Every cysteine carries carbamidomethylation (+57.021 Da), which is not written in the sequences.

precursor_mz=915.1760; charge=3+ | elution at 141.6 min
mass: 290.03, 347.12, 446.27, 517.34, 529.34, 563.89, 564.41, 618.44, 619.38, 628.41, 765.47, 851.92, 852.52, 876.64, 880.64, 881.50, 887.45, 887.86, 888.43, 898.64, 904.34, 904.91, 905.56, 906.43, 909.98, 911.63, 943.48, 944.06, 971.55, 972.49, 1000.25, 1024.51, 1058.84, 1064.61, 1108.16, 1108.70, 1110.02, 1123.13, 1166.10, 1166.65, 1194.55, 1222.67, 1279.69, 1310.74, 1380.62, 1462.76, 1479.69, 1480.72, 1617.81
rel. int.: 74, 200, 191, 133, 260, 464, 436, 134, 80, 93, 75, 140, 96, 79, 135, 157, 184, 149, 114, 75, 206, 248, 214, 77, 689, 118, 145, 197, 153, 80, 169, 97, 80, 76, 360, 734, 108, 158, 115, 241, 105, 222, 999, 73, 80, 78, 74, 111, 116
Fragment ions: 290.03 [y3 +ATV]; 628.41 [y6 +KPI]; 563.89 [y11^2+]; 851.92 [y16^2+]; 1000.25 [y19^2+ +LLA]; 1064.61 [y20^2+ +E]; 1108.16 [y21^2+ +S]; 1166.10 [y22^2+ +D]; 1279.69 [y24^2+ +DL]; 529.34 [b5]; 971.55 [b9]; 1617.81 [b15]; 887.86 [b17^2+ +GV]; 1058.84 [b20^2+ +TLK]; 852.52 [y8-NH3]; 1024.51 [b10-H2O]; 943.48 [y18^2+ or a9]; 972.49 [b9 M+1]
Likeliest peptide: GKDLDSELLATEETDGVTLKKPIATV [high]
Molecular formula: C119H203N29O44 | Explained intensity: 39% | Protein: Adenylylsulfate reductase, beta subunit (dsmv_0619, S7UPH6) | Position in protein: 120-145 | Organism: Desulfococcus multivorans | Precursor neutral mass: 2742.506 Da | Stretches of unproven order: G1-K2, D3-L4, T11-D15, G16-V17, T18-K20, K21-I23, A24-V26

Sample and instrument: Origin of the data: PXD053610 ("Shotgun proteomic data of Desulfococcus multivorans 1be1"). The sample originates from Desulfococcus multivorans DSM 2059. Digest: trypsin. The mass spectrometer used for acquisition was Bruker Daltonics amaZon series. Low-resolution MS/MS; allow 0.5 m/z on fragment masses.